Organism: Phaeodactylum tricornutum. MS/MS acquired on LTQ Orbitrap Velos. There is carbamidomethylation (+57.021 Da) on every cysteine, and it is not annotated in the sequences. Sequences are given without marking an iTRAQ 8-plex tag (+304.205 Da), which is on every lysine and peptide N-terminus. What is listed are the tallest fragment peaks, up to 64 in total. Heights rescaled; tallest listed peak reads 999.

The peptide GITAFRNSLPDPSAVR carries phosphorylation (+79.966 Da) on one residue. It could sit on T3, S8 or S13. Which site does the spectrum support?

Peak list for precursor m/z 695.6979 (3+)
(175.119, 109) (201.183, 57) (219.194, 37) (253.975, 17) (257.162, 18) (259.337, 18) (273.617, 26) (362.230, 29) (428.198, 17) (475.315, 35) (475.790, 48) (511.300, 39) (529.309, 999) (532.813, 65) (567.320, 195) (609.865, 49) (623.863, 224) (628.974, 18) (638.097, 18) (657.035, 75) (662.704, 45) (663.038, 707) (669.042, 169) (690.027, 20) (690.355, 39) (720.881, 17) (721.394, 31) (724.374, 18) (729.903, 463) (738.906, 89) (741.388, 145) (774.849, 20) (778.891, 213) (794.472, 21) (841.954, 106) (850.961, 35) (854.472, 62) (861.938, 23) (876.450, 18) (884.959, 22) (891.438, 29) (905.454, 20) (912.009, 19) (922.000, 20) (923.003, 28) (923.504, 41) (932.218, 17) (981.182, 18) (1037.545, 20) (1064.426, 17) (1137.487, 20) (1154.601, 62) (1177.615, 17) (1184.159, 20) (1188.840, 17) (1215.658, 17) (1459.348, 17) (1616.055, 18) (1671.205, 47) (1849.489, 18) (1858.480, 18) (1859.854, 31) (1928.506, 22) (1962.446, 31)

The signal assigned to b6(2+) at 475.790, b7(2+) at 532.813 and b5 at 794.472 is compatible with S8 and not with T3. What is seen for y5 at 529.309, y7 at 741.388 and b11(2+) at 778.891 fits S8 and does not fit S13. S8 bears the modification, and the peptide is GITAFRNS(+79.97)LPDPSAVR.

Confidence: 99%
Peak assignments: y5 = 529.31, precursor-H3PO4(3+) = 663.04, b11-H3PO4(2+) = 729.90, b9-H3PO4(2+) = 623.86, b11(2+) = 778.89, b8-H3PO4(2+) = 567.32, y7 = 741.39, y1 = 175.12, b7(2+) = 532.81, y8 = 854.47, b6(2+) = 475.79, precursor-NH3(3+) isotope = 690.36, y5-H2O = 511.30, b2 = 475.32, b1 = 362.23, b5 = 794.47, precursor-NH3(3+) = 690.03, y10-H3PO4 = 1037.55, y2-NH3 = 257.16